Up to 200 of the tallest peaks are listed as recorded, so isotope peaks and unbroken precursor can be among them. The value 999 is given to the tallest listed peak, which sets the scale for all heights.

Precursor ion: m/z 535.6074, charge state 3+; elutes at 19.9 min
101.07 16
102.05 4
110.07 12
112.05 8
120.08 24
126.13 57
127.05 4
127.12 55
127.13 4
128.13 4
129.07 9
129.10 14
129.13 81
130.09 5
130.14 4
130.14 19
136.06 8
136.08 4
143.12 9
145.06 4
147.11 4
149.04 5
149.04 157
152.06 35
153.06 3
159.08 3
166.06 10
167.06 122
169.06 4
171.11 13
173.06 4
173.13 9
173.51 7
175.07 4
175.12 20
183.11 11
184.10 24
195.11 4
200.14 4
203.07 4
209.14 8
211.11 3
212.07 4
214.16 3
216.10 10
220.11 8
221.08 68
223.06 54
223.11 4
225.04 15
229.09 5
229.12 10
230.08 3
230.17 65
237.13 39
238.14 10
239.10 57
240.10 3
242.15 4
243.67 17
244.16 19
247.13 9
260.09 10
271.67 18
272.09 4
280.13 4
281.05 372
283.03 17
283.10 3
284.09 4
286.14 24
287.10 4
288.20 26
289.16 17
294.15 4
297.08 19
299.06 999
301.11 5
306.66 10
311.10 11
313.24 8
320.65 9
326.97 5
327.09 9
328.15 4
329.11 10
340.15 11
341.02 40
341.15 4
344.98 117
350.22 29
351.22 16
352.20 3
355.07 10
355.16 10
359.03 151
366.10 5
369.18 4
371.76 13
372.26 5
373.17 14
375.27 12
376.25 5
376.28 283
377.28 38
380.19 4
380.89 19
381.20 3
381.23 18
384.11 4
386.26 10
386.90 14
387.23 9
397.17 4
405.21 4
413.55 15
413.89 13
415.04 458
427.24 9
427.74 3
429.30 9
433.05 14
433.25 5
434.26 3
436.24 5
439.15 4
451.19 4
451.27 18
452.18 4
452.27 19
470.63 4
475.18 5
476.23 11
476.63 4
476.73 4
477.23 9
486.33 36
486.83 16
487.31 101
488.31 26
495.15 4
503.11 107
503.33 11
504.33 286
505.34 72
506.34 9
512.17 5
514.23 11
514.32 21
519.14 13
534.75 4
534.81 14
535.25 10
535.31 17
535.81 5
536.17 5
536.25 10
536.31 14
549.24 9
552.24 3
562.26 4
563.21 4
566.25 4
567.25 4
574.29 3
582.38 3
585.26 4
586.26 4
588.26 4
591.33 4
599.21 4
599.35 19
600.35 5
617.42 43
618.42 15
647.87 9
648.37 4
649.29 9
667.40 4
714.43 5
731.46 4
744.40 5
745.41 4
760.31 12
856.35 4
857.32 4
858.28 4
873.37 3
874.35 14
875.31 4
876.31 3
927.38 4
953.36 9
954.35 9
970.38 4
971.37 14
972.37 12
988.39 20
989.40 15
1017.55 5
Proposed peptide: IGDSSQGDNNLQK[+229.1629] (confidence 99%)
Mods: a TMT 6/10/11-plex tag on K13
Monoisotopic mass: 1603.8005 Da
Intensity explained: 27%
Bond coverage: 9 of 12
Protein match: Ubiquitin-protein ligase E3A (UBE3A, Q05086)
Neutral mass: 1603.800 Da
Stretches of unproven order: I1-G2, S5-Q6, G7-D8
Fragment ions: 376.28: y1, 504.33: y2, 617.42: y3, 731.46: y4, 1017.55: y7, 171.11: b2, 286.14: b3, 373.17: b4, 588.26: b6, 760.31: b8, 874.35: b9, 988.39: b10, 486.33: y2-H2O, 487.31: y2-NH3, 244.16: y2-NH3²⁺, 714.43: y4-NH3, 355.16: b4-H2O, 856.35: b9-H2O, 857.32: b9-NH3, 970.38: b10-H2O, 971.37: b10-NH3, 143.12: a2, 260.09: internal GDS, 287.10: internal GDN, 301.11: internal QGD, 101.07: imm(Q), 230.17: cleaved tag, 126.13: reporter ion, 127.12: reporter ion, 127.13: reporter ion, 128.13: reporter ion, 129.13: reporter ion, 130.14: reporter ion, 130.14: reporter ion, 377.28: y1 iso1, 488.31: y2-NH3 iso1, 505.34: y2 iso1, 506.34: y2 iso2, 618.42: y3 iso1, 972.37: b10-NH3 iso1, 989.40: b10 iso1

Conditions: Species sampled: Homo sapiens. Recorded for this sample: material: pituitary tumour tissue; clinical group: non-functioning pituitary tumour; extract: TiO2 phosphopeptide enrichment; tmt channels: non-invasive/non-recurrent (126), invasive (127, 129), recurrent (130); fraction: bRPLC fraction 6. Protein digestion was performed with trypsin. Mass spectrometer: LTQ Orbitrap. Fragmentation method: HCD.